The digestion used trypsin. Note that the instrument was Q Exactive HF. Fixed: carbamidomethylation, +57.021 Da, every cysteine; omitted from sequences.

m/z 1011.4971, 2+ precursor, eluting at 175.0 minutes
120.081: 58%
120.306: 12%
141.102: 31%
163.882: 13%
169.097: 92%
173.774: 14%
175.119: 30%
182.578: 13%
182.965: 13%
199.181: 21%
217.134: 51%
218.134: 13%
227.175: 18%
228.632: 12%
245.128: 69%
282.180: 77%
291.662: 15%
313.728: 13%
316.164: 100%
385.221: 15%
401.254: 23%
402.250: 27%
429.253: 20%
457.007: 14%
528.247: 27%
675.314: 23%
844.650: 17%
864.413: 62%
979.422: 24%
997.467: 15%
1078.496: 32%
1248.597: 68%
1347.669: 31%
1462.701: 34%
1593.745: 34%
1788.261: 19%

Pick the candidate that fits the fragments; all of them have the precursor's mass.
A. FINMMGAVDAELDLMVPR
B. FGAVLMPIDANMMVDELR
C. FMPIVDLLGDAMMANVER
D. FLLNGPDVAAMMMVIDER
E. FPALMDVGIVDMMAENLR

Option E. Matched b and y fragment ions: 3 for A, 2 for B, 1 for C, 1 for D and 13 for E.

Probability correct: 99%
Identified fragments:
immonium F: 120.081
int. PA-CO: 141.102
int. PA: 169.097
y1: 175.119
a2: 217.134
b2: 245.128
int. PAL: 282.180
b3: 316.164
y3-NH3: 385.221
a4: 401.254
y3: 402.250
b4: 429.253
int. PALMD: 528.247
b6: 675.314
y7: 864.413
y8: 979.422
y9: 1078.496
y11: 1248.597
y12: 1347.669
y13: 1462.701
y14: 1593.745